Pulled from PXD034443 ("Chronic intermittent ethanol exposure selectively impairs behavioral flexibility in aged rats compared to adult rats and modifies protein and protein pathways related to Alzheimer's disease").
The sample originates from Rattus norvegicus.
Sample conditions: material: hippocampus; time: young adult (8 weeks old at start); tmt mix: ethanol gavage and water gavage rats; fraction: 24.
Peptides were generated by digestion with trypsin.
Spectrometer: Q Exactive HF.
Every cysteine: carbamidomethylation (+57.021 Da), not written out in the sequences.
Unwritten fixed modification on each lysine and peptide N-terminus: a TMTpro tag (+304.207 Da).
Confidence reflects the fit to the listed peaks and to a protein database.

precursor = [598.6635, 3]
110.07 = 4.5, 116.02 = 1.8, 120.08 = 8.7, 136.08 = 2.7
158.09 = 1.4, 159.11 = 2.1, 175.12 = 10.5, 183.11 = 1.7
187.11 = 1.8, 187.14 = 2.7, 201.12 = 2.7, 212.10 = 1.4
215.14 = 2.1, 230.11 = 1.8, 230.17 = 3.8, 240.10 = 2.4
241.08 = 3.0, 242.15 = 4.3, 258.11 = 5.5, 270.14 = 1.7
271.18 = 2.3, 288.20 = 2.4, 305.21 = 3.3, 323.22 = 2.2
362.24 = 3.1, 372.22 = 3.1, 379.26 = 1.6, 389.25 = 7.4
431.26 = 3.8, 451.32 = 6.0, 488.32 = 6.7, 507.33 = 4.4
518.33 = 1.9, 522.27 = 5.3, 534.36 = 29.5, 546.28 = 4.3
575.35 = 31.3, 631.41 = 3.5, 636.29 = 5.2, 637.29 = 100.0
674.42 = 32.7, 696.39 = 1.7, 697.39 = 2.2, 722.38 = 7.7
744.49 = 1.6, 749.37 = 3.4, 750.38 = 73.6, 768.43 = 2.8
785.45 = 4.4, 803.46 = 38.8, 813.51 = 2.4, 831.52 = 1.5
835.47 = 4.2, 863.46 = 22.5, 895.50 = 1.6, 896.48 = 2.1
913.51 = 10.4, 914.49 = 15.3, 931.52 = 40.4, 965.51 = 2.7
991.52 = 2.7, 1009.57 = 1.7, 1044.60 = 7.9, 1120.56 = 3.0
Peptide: GCDLLQEVSVTIR
How sure: high
Mods: only the fixed ones | Elemental formula: C70[13C]7H133N19[15N]2O25S | Calculated mass: 1792.9678 Da | Bonds covered: 12 of 12 | Protein: Dual E2 ubiquitin-conjugating enzyme/E3 ubiquitin-protein ligase BIRC6 (Birc6, A0A0G2JZ53) | Protein positions: 1366-1378 | Protein's organism: Rattus norvegicus
Fragment assignments: y1-NH3 158.09, internal VS-CO 159.11, y1 175.12, internal VT-H2O 183.11, internal VS 187.11, internal TI-CO 187.14, internal VT 201.12, internal TI 215.14, internal QE-CO 230.11, internal QE-H2O 240.10, internal LQ 242.15, internal QE 258.11, y2-NH3 271.18, y2 288.20, intact tag 305.21, b1 362.24, y3-NH3 372.22, y3 389.25, y4 488.32, b2 522.27, y5 575.35, b3 637.29, y6 674.42, a4 722.38, b4 750.38, y7-H2O 785.45, y7 803.46, a5 835.47, b5 863.46, y8-H2O 913.51, y8-NH3 914.49, y8 931.52, b6 991.52, y9 1044.60, b7 1120.56